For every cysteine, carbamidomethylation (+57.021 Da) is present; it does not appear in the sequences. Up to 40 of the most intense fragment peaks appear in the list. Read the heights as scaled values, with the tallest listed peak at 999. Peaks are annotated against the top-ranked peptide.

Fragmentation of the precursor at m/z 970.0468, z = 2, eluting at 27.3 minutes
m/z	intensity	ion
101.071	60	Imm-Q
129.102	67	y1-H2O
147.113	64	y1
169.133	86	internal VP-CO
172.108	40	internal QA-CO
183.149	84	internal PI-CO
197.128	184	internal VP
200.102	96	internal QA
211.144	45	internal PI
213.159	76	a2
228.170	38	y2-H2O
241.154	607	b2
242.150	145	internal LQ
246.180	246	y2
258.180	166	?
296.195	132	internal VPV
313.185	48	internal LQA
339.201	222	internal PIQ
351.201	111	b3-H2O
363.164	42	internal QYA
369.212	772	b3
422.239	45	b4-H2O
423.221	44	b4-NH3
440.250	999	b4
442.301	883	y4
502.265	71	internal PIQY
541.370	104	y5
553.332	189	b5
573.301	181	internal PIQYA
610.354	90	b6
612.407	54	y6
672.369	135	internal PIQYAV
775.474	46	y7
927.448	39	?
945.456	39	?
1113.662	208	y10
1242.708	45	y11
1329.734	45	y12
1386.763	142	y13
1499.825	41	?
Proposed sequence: [+27.9949]-VLQALGSEPIQYAVPVVK, probability 0.80
Neutral mass: 1938.079 Da

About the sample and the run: Digest: trypsin. Fragmentation: HCD; instrument: Q Exactive HF.